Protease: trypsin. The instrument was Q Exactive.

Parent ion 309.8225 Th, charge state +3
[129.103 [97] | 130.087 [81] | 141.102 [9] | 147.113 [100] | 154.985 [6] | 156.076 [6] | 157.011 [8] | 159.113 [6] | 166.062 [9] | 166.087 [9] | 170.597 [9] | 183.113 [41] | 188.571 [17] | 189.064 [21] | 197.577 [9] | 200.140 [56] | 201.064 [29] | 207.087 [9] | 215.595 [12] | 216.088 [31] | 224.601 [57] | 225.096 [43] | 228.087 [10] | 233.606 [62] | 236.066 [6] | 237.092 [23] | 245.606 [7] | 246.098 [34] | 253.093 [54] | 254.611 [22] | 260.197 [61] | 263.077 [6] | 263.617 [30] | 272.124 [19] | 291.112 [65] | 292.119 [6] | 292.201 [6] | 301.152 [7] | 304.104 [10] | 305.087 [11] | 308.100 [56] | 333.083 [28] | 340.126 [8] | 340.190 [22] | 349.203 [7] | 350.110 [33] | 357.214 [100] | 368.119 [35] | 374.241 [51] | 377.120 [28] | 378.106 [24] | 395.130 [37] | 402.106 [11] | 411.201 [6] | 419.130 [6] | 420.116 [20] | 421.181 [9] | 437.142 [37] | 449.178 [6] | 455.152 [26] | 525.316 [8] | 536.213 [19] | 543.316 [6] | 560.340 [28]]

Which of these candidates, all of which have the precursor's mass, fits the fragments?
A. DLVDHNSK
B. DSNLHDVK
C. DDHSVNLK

C (DDHSVNLK). Matched b and y ions per candidate: 1 for A, 1 for B and 7 for C.

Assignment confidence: 99%
Fragment annotation: 147.11: y1, 260.20: y2, 374.24: y3, 560.34: y5, 349.20: y6++, 368.12: b3, 455.15: b4, 129.10: y1-H2O, 130.09: y1-NH3, 357.21: y3-NH3, 543.32: y5-NH3, 350.11: b3-H2O, 437.14: b4-H2O, 536.21: b5-H2O, 340.13: a3, 301.15: int(SVN)